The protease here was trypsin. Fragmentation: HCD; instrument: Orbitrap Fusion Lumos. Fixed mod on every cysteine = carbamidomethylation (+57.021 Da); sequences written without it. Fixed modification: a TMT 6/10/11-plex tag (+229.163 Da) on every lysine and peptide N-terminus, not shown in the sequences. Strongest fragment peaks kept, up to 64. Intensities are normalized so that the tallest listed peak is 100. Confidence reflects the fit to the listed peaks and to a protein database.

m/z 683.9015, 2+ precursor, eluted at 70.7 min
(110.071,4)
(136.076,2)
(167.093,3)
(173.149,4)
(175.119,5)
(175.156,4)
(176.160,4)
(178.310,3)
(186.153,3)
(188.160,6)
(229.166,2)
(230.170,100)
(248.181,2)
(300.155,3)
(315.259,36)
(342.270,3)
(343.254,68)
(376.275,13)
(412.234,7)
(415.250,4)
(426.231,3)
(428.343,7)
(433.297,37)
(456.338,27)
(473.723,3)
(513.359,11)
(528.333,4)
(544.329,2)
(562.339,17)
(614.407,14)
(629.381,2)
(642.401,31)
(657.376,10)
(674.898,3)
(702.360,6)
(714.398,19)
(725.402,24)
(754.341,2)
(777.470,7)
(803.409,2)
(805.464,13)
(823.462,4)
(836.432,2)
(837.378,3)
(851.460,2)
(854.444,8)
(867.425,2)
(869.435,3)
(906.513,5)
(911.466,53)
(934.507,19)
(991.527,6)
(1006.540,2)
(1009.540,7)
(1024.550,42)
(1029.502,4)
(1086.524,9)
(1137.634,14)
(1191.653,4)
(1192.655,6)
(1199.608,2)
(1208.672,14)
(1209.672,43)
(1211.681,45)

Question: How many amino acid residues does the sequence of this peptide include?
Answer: 8 amino acid residues.

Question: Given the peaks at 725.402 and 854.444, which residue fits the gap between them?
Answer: The two peaks differ by 129.042; this matches glutamate (E), residue mass 129.043.

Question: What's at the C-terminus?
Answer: K = lysine.

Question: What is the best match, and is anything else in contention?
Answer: LIGEYEGK
Conf.: very strong, 99%

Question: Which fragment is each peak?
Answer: 136.076 [imm. Y], 230.170 [tag ion], 300.155 [internal IGE], 315.259 [a1], 343.254 [b1], 376.275 [y1], 428.343 [a2], 433.297 [y2], 456.338 [b2], 513.359 [b3], 544.329 [y3-H2O], 562.339 [y3], 614.407 [a4], 642.401 [b4], 674.898 [precursor-H2O^2], 725.402 [y4], 777.470 [a5], 805.464 [b5], 836.432 [y5-H2O], 854.444 [y5], 906.513 [a6], 911.466 [y6], 934.507 [b6], 991.527 [b7], 1006.540 [y7-H2O], 1024.550 [y7]